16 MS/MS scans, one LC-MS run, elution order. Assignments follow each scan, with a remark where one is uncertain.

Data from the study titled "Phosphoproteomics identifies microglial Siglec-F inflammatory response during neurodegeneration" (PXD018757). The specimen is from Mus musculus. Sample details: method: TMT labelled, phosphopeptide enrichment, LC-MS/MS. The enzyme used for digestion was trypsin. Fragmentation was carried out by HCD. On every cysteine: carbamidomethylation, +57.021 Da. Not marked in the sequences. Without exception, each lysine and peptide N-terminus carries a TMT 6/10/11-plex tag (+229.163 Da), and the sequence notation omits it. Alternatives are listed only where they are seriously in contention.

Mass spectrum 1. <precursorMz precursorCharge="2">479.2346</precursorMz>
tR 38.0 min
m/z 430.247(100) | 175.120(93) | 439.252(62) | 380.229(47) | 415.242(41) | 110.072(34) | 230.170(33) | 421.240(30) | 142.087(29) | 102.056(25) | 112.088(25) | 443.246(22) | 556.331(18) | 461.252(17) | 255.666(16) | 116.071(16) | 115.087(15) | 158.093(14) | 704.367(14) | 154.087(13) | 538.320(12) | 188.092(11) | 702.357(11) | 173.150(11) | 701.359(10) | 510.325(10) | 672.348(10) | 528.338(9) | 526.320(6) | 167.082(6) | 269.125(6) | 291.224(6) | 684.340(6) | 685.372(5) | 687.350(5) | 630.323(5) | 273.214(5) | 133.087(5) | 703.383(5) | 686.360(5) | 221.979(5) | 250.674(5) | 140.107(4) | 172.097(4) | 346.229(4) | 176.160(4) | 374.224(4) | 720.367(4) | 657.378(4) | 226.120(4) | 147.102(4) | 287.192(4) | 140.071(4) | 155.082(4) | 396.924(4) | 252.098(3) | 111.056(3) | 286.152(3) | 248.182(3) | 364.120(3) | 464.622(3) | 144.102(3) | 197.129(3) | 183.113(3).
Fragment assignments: no ion series assigned
Proposed sequence: no peptide assigned

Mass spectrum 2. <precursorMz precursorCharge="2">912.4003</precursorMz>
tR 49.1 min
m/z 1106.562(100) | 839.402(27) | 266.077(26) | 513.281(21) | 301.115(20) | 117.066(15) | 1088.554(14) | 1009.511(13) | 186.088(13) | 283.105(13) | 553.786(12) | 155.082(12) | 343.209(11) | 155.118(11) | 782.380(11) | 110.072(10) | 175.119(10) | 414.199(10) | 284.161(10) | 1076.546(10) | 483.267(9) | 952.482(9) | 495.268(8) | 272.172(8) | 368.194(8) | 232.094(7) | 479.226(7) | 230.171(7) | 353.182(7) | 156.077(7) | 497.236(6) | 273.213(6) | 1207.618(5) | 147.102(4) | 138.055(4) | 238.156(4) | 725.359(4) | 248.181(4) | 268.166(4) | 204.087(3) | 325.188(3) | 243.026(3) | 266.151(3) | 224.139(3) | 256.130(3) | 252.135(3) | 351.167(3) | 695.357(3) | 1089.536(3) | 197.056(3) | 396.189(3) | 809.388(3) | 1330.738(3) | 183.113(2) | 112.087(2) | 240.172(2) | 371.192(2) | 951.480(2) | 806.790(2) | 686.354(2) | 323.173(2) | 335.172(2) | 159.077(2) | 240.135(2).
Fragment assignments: no ion series assigned
Proposed sequence: no confident match

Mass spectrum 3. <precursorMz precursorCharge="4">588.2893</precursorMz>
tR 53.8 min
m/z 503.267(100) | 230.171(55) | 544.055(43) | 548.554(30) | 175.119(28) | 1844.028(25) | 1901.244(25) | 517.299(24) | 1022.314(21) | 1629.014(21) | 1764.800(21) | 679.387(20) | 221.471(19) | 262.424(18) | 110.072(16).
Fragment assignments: no ion series assigned
Proposed sequence: none found

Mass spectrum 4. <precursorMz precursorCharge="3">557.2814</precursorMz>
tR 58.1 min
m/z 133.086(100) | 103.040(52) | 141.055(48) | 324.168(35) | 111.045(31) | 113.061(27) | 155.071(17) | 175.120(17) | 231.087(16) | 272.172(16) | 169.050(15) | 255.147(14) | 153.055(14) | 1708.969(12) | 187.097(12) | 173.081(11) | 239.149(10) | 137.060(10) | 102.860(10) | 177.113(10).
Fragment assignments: no ion series assigned
Proposed sequence: none found

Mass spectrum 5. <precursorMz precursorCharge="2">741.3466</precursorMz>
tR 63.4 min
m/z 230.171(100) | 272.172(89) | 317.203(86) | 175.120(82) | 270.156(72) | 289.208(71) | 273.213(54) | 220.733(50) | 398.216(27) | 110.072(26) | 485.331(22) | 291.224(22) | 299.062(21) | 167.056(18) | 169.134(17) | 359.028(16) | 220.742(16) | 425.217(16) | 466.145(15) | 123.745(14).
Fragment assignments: no ion series assigned
Proposed sequence: unknown

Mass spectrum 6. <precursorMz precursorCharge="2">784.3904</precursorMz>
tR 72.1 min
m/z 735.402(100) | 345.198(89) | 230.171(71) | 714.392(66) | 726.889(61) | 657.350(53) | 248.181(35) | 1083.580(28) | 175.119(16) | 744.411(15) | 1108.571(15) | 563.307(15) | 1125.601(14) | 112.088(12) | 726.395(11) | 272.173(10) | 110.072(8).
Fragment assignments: no ion series assigned
Proposed sequence: unassigned

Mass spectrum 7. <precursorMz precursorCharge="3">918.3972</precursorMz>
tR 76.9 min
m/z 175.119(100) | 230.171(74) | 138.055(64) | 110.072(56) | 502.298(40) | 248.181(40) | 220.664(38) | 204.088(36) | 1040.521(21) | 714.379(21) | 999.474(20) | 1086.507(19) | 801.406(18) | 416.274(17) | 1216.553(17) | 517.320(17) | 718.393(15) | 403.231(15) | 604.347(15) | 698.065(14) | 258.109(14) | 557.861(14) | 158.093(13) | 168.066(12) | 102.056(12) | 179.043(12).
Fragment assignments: no ion series assigned
Proposed sequence: unidentified

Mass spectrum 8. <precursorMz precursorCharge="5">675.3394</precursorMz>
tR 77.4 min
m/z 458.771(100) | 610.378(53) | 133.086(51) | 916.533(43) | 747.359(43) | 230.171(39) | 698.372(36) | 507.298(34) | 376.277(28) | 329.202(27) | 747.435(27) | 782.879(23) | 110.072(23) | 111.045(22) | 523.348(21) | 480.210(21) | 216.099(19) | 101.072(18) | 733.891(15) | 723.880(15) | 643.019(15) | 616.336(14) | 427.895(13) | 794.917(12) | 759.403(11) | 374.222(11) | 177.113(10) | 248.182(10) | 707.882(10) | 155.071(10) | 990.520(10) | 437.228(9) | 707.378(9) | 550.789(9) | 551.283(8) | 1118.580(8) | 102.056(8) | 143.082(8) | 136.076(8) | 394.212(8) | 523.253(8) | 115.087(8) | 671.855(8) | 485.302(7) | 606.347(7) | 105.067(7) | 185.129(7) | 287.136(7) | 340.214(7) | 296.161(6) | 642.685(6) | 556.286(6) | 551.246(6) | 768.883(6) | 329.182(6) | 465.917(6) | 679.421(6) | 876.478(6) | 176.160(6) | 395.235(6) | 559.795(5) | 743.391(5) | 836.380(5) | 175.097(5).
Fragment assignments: no ion series assigned
Proposed sequence: no confident match

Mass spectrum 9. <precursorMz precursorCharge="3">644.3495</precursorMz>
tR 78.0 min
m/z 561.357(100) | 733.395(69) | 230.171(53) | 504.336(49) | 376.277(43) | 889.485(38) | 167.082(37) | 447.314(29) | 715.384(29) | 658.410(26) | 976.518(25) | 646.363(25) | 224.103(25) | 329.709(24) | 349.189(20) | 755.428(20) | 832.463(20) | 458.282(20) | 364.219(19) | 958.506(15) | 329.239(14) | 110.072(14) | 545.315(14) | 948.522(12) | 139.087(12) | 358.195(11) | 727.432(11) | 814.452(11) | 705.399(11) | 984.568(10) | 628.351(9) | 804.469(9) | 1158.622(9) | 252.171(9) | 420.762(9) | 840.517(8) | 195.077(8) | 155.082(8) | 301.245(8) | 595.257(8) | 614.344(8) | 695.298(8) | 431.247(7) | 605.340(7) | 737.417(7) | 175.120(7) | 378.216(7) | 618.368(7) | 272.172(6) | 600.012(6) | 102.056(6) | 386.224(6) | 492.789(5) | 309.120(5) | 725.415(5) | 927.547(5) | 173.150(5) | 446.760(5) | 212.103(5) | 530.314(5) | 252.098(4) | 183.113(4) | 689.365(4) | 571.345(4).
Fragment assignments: no ion series assigned
Proposed sequence: no peptide assigned

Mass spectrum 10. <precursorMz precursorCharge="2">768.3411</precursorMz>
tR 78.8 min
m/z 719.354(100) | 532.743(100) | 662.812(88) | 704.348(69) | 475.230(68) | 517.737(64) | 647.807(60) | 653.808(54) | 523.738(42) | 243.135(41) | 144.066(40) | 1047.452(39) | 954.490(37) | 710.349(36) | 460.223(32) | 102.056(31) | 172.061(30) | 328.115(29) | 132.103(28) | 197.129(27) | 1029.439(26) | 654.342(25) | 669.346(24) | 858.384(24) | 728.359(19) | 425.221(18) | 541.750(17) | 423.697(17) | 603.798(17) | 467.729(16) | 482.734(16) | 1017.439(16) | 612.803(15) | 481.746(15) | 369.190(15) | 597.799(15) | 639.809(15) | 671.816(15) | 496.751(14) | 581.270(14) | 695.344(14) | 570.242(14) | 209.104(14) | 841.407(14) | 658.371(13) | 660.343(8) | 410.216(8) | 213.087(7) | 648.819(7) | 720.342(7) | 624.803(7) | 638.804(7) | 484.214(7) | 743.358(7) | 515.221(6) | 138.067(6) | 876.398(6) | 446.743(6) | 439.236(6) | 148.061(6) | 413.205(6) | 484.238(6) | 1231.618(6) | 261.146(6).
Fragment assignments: no ion series assigned
Proposed sequence: unidentified

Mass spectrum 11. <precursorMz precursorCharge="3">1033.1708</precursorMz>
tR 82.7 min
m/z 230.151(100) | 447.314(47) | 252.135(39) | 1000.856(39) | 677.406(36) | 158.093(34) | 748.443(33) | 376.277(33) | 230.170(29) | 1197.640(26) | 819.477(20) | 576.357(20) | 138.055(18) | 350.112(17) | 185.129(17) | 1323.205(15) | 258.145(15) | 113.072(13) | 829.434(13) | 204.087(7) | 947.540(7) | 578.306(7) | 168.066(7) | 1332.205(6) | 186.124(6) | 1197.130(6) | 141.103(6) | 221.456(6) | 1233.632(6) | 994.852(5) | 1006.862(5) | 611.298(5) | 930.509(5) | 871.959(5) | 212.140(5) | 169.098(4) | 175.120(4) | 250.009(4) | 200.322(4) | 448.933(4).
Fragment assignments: no ion series assigned
Proposed sequence: no confident match

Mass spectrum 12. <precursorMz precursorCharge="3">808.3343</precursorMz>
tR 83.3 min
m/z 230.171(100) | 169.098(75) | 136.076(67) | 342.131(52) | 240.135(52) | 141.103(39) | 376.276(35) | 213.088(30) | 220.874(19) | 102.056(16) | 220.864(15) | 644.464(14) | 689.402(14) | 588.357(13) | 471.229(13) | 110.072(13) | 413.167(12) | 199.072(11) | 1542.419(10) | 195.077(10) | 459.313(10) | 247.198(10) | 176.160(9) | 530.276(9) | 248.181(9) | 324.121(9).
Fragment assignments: no ion series assigned
Proposed sequence: unassigned

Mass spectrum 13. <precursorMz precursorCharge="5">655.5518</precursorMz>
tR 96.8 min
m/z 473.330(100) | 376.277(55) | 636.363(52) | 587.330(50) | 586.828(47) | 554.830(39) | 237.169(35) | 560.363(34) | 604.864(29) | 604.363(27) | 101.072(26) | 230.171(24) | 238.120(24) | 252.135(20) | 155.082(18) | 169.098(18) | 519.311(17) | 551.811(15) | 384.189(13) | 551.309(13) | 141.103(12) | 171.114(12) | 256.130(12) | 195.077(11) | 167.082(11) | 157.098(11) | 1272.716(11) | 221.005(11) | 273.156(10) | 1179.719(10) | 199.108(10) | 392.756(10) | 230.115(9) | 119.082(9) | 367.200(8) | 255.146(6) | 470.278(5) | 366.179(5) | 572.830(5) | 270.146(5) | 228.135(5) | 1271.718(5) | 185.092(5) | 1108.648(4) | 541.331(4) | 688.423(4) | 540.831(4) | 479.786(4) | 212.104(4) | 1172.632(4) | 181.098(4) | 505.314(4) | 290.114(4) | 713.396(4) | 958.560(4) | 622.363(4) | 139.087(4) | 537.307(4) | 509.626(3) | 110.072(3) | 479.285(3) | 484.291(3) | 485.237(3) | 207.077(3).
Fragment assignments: no ion series assigned
Proposed sequence: no peptide assigned

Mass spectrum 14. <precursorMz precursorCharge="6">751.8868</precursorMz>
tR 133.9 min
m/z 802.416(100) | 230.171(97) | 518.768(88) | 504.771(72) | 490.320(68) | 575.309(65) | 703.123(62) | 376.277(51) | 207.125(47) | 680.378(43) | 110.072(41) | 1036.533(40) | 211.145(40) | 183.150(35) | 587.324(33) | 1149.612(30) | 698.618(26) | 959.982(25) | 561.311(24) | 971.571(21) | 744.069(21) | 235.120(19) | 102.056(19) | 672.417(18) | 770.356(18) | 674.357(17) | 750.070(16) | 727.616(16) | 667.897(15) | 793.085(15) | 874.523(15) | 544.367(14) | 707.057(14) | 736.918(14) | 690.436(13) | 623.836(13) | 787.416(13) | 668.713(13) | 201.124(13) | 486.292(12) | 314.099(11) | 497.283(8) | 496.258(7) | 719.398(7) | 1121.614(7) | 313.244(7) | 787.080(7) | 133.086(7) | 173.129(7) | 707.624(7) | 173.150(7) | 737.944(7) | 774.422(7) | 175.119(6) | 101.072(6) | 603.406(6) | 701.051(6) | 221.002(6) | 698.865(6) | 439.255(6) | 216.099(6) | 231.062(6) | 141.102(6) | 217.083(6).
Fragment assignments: no ion series assigned
Proposed sequence: unidentified

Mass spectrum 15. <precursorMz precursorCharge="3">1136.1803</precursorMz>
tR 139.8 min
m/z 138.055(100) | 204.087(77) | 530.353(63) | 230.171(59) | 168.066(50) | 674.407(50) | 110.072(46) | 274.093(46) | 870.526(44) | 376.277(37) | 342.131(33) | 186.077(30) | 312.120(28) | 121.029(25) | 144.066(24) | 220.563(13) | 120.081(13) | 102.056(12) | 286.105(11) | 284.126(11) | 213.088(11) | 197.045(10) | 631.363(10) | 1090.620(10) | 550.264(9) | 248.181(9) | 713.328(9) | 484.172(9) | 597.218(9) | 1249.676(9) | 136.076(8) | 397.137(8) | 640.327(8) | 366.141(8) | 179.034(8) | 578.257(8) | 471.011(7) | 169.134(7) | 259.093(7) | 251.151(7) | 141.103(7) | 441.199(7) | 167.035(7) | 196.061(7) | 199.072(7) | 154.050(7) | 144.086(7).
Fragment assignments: no ion series assigned
Proposed sequence: unassigned

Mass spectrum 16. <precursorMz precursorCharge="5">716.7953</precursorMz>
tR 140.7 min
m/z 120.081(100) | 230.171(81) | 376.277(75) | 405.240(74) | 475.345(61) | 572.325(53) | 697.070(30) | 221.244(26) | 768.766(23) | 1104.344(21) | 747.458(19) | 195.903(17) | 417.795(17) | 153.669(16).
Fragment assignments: no ion series assigned
Proposed sequence: no reliable match